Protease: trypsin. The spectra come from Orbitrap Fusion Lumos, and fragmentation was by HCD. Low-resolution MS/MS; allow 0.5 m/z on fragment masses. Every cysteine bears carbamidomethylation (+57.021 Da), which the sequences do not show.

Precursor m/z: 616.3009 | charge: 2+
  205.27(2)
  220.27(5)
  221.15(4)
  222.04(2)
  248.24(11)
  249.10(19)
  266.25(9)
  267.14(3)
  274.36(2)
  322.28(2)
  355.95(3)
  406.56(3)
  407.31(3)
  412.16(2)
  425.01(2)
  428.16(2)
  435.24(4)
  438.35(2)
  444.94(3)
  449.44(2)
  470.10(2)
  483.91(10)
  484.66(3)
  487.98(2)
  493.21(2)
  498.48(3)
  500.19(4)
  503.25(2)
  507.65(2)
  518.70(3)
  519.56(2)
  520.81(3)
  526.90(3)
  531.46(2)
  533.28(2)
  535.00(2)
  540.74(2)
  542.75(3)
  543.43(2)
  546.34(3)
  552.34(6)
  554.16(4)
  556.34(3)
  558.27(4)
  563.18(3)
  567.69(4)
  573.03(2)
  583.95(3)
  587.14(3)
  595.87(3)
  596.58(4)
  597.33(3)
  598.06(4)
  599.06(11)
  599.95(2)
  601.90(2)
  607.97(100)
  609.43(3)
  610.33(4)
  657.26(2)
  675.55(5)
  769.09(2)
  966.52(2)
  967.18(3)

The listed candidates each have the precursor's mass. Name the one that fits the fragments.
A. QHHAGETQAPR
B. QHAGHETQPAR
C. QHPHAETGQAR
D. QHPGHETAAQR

Choice D (QHPGHETAAQR).

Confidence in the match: 99%
Matched peaks: 546.34 -> y5; 675.55 -> y6; 966.52 -> y9; 483.91 -> y9 2+; 266.25 -> b2; 248.24 -> b2-H2O; 249.10 -> b2-NH3